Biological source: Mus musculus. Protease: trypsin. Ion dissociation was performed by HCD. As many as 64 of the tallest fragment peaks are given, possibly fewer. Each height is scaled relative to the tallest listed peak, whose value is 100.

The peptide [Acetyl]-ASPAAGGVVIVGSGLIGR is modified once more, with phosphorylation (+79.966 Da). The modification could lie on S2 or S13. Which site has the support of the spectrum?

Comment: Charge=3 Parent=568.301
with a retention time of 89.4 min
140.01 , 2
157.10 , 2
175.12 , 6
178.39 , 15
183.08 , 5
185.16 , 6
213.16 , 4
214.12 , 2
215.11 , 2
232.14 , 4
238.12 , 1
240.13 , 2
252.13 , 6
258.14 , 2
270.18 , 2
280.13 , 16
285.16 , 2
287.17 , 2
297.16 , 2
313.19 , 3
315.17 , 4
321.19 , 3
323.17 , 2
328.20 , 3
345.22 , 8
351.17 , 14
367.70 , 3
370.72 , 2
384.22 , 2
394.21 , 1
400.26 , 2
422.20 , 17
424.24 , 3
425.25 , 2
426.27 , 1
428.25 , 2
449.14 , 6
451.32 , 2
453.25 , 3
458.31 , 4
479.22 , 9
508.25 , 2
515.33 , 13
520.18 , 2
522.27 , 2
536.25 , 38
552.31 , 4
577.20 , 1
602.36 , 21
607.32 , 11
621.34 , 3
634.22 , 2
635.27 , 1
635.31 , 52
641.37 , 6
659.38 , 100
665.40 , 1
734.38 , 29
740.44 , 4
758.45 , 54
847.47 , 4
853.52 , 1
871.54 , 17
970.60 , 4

Agreement with y6 at 602.36, y7 at 659.38 and y8 at 758.45 is found for S2 but not for S13. The peptide is [Acetyl]-AS[Phospho]PAAGGVVIVGSGLIGR; the site is S2.

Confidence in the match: 0.99
Marked peaks: 157.10 int(GV) | 175.12 y1 | 183.08 b2-H3PO4 | 185.16 int(VI-CO) | 213.16 int(VI) | 214.12 int(GGV) | 215.11 y2-NH3 | 232.14 y2 | 240.13 int(PAA) | 258.14 int(SGL) | 270.18 int(IVG) | 280.13 b3-H3PO4 | 285.16 int(AGGV) | 297.16 int(PAAG) | 313.19 int(GGVV) | 315.17 int(GSGL) | 321.19 y7-H2O²⁺ | 328.20 y3-NH3 | 345.22 y3 | 351.17 b4-H3PO4 | 370.72 y8-H2O²⁺ | 422.20 b5-H3PO4 | 449.14 b4 | 453.25 int(PAAGGV) | 458.31 y4 | 479.22 b6-H3PO4 | 515.33 y5 | 520.18 b5 | 536.25 b7-H3PO4 | 577.20 b6 | 602.36 y6 | 634.22 b7 | 635.31 b8-H3PO4 | 641.37 y7-H2O | 659.38 y7 | 734.38 b9-H3PO4 | 740.44 y8-H2O | 758.45 y8 | 847.47 b10-H3PO4 | 853.52 y9-H2O | 871.54 y9 | 970.60 y10